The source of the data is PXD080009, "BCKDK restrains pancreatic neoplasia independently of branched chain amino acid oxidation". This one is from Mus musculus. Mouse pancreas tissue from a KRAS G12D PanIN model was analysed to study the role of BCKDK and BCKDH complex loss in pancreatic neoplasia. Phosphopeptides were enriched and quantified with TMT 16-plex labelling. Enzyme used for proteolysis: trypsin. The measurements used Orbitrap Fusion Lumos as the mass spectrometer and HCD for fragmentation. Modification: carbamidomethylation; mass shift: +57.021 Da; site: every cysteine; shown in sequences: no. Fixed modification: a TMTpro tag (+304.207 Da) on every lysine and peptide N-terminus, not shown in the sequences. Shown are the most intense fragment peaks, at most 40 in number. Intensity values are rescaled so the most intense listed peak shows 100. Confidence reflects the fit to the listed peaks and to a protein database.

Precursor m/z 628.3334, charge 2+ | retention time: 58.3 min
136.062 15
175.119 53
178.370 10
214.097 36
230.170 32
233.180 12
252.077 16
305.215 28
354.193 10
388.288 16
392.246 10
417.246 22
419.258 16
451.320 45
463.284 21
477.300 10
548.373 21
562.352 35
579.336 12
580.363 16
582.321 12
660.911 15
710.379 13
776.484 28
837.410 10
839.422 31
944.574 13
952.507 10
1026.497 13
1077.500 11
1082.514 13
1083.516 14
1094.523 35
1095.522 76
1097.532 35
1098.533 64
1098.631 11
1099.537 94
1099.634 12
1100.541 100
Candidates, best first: {"NYQELER": "99%"}
Chemical formula: C48[13C]7H87N13[15N]2O18
Calculated monoisotopic mass: 1254.6529 Da
Share of listed intensity explained: 19%
Species: Mus musculus
Fragment annotation: y1 at 175.119, y3 at 417.246, y6 at 837.410, b1 at 419.258, b2 at 582.321, b3 at 710.379, b4 at 839.422, b5 at 952.507, whole tag at 305.215